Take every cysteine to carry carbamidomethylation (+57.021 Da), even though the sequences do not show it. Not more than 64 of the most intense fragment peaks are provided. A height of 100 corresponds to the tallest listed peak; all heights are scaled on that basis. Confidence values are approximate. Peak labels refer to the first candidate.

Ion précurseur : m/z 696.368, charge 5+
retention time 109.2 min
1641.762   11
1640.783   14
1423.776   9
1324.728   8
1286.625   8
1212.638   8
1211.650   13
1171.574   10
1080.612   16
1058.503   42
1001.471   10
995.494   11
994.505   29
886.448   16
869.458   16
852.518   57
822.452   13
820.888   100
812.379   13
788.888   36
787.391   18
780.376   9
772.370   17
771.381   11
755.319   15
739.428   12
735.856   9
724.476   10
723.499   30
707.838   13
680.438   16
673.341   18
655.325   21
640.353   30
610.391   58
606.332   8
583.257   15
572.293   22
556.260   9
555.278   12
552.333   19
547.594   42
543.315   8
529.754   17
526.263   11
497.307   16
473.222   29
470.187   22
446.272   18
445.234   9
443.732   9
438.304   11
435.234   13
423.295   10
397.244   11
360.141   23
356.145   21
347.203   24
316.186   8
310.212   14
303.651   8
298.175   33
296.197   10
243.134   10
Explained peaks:
int(LE)	243.134
int(TVP)	298.175
int(PVI)	310.212
int(TIT)	316.186
y3	347.203
int(PEE)	356.145
int(PMM)	360.141
int(PVIL)	423.295
int(KPVI)	438.304
y8++	443.732
y4	446.272
int(PEEN)	470.187
int(PMML)	473.222
b5	497.307
y10++	529.754
y15+++	547.594
int(PMMLV)	572.293
b11++	606.332
b6	610.391
y6	640.353
int(PMMLVT)	673.341
y13++	707.838
y14++	772.370
y7	787.391
y15-CH4SO++	788.888
y15-NH3++	812.379
y15++	820.888
y8-CH4SO	822.452
b8	852.518
y8	886.448
y27+++	994.505
y9	1001.471
y10	1058.503
b10	1080.612
y11	1171.574
b11	1211.650
b12	1324.728
y15	1640.783
Best match: TAKPVILEPMMLVTITVPEENLGDVM[Oxidation]GHVTAR - 0.99
PTMs: oxidation on M26
Formula: C152H257N39O47S3
Monoisotopic mass: 3476.8081 Da
Share of listed intensity explained: 73%
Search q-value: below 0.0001
Protein: Elongation factor G (fusA, Q8DVV4)
Organism: Streptococcus mutans
Measured neutral mass: 3476.804 Da

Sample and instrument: Species of origin: Streptococcus mutans serotype C. Sample details: material: cytoplasmic membrane; medium: Terleckyj defined medium; genotype: wild type. Proteolytic enzyme: trypsin. For these measurements the instrument was Q Exactive HF.